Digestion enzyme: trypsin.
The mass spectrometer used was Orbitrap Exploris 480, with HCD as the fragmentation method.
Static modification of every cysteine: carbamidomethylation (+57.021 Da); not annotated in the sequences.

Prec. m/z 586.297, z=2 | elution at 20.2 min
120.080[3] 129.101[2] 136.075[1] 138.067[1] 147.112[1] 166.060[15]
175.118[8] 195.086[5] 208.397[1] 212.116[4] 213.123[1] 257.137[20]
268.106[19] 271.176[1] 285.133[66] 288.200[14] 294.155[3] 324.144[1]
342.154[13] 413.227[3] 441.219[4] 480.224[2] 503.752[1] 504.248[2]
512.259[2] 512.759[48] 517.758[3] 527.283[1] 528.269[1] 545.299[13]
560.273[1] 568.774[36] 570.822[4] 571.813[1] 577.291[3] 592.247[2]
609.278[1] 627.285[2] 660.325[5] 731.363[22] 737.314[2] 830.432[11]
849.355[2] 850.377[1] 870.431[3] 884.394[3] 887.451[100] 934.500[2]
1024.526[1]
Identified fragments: y1 +R 175.118 | y2 +L 288.200 | y4 +QE 545.299 | y5 +D 660.325 | y6 +A 731.363 | y7 +V 830.432 | y8 +G 887.451 | y9²⁺ +H 512.759 | b2 +FH 285.133 | b3 +G 342.154 | b4 +V 441.219 | b5 +A 512.259 | b6 +D 627.285 | y2-NH3 271.176 | y4-NH3 528.269 | y8-NH3 870.431 | y9-H2O²⁺ 503.752 | y9-NH3²⁺ 504.248 | b3-H2O 324.144 | b6-H2O 609.278 | a2 257.137 | a4 413.227 | prec-H2O²⁺ 577.291 | internal HG 195.086 | internal HGV 294.155 | immonium F 120.080
Possible sequences:
1. FHGVADQELR (confidence 0.99)
Explained intensity: 77%
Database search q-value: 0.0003